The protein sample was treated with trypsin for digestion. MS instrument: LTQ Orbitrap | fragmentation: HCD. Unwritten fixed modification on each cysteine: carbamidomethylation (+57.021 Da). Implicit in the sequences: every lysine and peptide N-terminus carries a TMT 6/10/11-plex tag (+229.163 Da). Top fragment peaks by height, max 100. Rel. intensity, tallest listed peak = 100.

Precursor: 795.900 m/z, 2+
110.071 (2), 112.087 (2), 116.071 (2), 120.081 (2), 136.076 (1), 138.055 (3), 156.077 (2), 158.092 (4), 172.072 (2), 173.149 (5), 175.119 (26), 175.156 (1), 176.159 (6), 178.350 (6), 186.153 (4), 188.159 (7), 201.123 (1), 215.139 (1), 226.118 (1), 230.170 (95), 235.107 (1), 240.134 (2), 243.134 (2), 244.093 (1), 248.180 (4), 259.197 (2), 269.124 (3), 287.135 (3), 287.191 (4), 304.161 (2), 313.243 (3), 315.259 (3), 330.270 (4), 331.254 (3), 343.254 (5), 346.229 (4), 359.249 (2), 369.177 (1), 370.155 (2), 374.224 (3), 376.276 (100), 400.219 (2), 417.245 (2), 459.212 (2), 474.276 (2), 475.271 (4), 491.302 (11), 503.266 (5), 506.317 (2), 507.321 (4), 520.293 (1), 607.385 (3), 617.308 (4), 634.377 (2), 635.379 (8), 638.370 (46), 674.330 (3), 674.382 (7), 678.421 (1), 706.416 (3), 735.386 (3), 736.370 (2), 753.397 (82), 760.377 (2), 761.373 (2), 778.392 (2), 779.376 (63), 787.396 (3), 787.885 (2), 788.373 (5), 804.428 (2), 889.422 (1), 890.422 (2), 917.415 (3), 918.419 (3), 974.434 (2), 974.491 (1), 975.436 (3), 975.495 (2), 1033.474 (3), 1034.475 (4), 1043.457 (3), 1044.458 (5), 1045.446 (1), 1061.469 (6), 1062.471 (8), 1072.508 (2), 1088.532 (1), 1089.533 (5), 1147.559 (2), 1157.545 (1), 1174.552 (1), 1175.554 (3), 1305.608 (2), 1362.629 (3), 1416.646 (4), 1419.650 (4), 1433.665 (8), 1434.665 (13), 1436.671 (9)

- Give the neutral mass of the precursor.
  The calculation (m/z − 1.00728) × 2 returns 1589.785 Da.

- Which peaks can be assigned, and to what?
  [(175.119, "y1 +R"), (304.161, "y2 +E"), (417.245, "y3 +L"), (674.382, "y6 +GSL"), (974.491, "y9 +GNE"), (1088.532, "y10 +N"), (287.191, "b1 +G"), (374.224, "b2 +S"), (503.266, "b3 +E"), (617.308, "b4 +N"), (674.330, "b5 +G"), (788.373, "b6 +N"), (917.415, "b7 +E"), (974.434, "b8 +G"), (1061.469, "b9 +S"), (1174.552, "b10 +L"), (158.092, "y1-NH3"), (287.135, "y2-NH3"), (400.219, "y3-NH3"), (1043.457, "b9-H2O"), (259.197, "a1"), (346.229, "a2"), (475.271, "a3"), (760.377, "a6"), (889.422, "a7"), (1033.474, "a9"), (112.087, "Imm-R-NH3"), (230.170, "whole tag"), (918.419, "b7 iso1")]

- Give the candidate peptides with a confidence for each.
  GSENGNEGSLLER, 99%

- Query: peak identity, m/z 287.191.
  m/z 287.191: b1, the first residue (G), charge 1+.

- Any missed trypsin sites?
  The peptide contains none.

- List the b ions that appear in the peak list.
  b1, b2, b3, b4, b5, b6, b7, b8, b9 and b10.